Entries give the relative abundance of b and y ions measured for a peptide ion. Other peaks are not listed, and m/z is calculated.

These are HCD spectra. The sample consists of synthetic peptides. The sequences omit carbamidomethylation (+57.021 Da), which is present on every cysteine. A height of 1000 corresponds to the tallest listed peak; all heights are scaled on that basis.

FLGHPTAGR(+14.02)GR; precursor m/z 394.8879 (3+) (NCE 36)
<peaks>
175.119 -> 90 y1
232.140 -> 30 y2
261.160 -> 30 b2
265.662 -> 30 y5²⁺
316.185 -> 60 y6²⁺
364.712 -> 1000 y7²⁺
433.241 -> 40 y8²⁺
461.752 -> 200 y9²⁺
518.294 -> 80 y10²⁺
530.316 -> 40 y5
631.363 -> 50 y6
728.416 -> 200 y7
</peaks>

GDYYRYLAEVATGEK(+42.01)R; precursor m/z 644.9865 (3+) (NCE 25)
<peaks>
175.119 -> 60 y1
316.672 -> 150 y5²⁺
345.224 -> 100 y2
352.190 -> 100 y6²⁺
401.725 -> 30 y7²⁺
474.267 -> 100 y3
501.738 -> 180 b8²⁺
531.289 -> 890 y4
566.259 -> 560 b9²⁺
615.793 -> 310 b10²⁺
632.336 -> 1000 y5
651.312 -> 150 b11²⁺
701.836 -> 110 b12²⁺
703.373 -> 870 y6
802.442 -> 180 y7
880.952 -> 60 y14²⁺
931.431 -> 170 b7
1002.468 -> 270 b8
1131.510 -> 790 b9
1230.579 -> 190 b10
1301.616 -> 60 b11
</peaks>

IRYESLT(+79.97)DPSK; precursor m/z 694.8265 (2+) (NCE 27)
<peaks>
147.113 -> 100 y1
234.145 -> 50 y2
270.192 -> 30 b2
331.198 -> 1000 y3
446.225 -> 110 y4
562.298 -> 60 b4
762.414 -> 60 b6
943.428 -> 30 b7
1058.455 -> 190 b8
</peaks>

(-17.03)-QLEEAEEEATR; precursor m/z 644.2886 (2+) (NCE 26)
<peaks>
175.119 -> 150 y1
225.123 -> 300 b2
276.167 -> 250 y2
347.204 -> 370 y3
354.166 -> 520 b3
367.669 -> 10 y6²⁺
403.188 -> 20 y7²⁺
467.709 -> 40 y8²⁺
476.246 -> 460 y4
483.209 -> 570 b4
532.231 -> 40 y9²⁺
554.246 -> 290 b5
605.289 -> 850 y5
683.288 -> 110 b6
734.332 -> 1000 y6
805.369 -> 990 y7
812.331 -> 40 b7
934.411 -> 310 y8
1063.454 -> 20 y9
</peaks>